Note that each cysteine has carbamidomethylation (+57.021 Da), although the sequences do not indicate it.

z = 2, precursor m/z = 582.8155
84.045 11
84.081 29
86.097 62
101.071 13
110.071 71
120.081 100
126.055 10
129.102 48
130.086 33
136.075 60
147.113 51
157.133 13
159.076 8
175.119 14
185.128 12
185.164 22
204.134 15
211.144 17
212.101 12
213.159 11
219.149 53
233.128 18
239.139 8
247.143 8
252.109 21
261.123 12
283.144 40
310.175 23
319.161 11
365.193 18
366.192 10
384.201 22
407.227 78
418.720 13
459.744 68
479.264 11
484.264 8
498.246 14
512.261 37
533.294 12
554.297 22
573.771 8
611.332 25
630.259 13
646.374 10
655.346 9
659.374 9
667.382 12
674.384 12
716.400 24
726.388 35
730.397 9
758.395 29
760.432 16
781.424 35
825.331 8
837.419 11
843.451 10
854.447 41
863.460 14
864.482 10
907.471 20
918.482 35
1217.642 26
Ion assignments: 147.11: y1; 310.18: y2; 407.23: y3; 554.30: y4; 667.38: y5; 781.42: y6; 918.48: y7; 459.74: y7^2; 247.14: b2; 384.20: b3; 498.25: b4; 611.33: b5; 758.40: b6; 129.10: y1-18; 130.09: y1-17; 366.19: b3-18; 219.15: a2; 233.13: internal PY-28; 252.11: internal HN; 261.12: internal PY; 365.19: internal HNL; 512.26: internal HNLF; 84.08: immonium K-17; 86.10: immonium L/I; 110.07: immonium H; 120.08: immonium F; 136.08: immonium Y
Plausible peptides:
1) FVHNLFPYK	99%
Modified residues: none; Chemical formula: C59H81N13O12; Calculated monoisotopic mass: 1163.6128 Da; Cleavages seen: 7 of 8; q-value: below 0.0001; Taxon: Sordaria macrospora; Stretches of unproven order: F1-V2

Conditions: Material from Sordaria macrospora was analysed. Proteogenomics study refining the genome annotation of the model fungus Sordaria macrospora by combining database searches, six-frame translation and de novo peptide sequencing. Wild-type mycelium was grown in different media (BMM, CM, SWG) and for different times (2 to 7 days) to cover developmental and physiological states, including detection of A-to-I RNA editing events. The protease used was trypsin.